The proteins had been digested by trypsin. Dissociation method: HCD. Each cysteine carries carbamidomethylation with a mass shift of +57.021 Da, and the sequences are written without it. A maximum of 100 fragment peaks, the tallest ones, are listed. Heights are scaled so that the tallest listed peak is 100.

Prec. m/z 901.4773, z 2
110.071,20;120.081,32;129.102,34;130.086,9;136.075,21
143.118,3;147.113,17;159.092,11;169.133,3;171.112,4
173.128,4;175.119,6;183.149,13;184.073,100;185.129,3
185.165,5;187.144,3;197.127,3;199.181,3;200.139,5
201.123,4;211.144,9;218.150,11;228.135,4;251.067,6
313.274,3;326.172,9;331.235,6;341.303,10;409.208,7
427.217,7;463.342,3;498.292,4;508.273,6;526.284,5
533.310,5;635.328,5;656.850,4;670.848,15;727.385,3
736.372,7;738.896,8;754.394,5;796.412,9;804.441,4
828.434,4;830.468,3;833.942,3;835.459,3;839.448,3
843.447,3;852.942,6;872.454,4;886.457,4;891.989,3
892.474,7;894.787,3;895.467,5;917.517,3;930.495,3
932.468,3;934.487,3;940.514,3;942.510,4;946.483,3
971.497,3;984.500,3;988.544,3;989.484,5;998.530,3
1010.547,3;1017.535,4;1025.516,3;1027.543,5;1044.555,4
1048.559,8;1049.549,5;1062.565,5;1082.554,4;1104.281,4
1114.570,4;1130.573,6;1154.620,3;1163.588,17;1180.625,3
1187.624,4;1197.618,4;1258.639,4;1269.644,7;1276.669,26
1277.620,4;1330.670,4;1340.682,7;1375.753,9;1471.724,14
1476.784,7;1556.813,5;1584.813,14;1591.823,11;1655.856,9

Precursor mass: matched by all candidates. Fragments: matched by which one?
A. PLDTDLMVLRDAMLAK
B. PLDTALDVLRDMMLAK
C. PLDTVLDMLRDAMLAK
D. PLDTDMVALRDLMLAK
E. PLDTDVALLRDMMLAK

The answer is C.

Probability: 99%
Identified fragments:
m/z 147.113: y1
m/z 218.150: y2
m/z 331.235: y3
m/z 533.310: y5
m/z 804.441: y7
m/z 917.517: y8
m/z 1048.559: y9
m/z 1163.588: y10
m/z 1276.669: y11
m/z 1375.753: y12
m/z 1476.784: y13
m/z 738.896: y13^2+
m/z 1591.823: y14
m/z 796.412: y14^2+
m/z 852.942: y15^2+
m/z 211.144: b2
m/z 326.172: b3
m/z 427.217: b4
m/z 526.284: b5
m/z 754.394: b7
m/z 998.530: b9
m/z 1154.620: b10
m/z 1269.644: b11
m/z 635.328: b11^2+
m/z 1340.682: b12
m/z 670.848: b12^2+
m/z 1471.724: b13
m/z 736.372: b13^2+
m/z 1584.813: b14
m/z 1655.856: b15
m/z 828.434: b15^2+
m/z 129.102: y1-H2O
m/z 130.086: y1-NH3
m/z 200.139: y2-H2O
m/z 201.123: y2-NH3
m/z 409.208: b4-H2O
m/z 508.273: b5-H2O
m/z 183.149: a2
m/z 498.292: a5
m/z 1556.813: a14
m/z 892.474: parent-H2O^2+
m/z 185.129: internal-LA